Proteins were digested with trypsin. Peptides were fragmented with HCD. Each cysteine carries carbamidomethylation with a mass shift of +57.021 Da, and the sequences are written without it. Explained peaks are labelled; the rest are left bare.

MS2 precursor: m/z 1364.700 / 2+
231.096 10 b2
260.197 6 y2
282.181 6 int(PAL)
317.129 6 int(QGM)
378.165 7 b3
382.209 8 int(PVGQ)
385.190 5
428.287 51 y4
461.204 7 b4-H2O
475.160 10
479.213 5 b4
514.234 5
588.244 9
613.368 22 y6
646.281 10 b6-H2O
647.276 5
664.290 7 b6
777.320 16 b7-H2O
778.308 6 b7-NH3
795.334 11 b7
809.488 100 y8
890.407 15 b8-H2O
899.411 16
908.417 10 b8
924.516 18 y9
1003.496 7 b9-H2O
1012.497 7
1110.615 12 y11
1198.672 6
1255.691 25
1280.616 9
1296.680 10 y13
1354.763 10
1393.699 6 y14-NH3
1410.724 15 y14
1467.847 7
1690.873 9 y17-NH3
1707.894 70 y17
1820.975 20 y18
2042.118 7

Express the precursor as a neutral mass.
2727.385 Da [(m/z − 1.00728) × 2].

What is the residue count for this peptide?
Number of residues: 26.

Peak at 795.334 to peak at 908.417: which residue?
A residue mass of 113.084, that of leucine or isoleucine (L/I), matches the observed gap of 113.083.

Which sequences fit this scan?
1) TEFTQGMILPTVNGESVDPVGQPALK: confident

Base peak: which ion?
mz=809.488; ion=y8; description=the last 8 residues (PVGQPALK), charge 1+

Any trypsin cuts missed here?
Missed sites: 0.

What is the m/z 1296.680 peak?
You are looking at y13 at m/z 1296.680, which corresponds to the last 13 residues (GESVDPVGQPALK), charge 1+.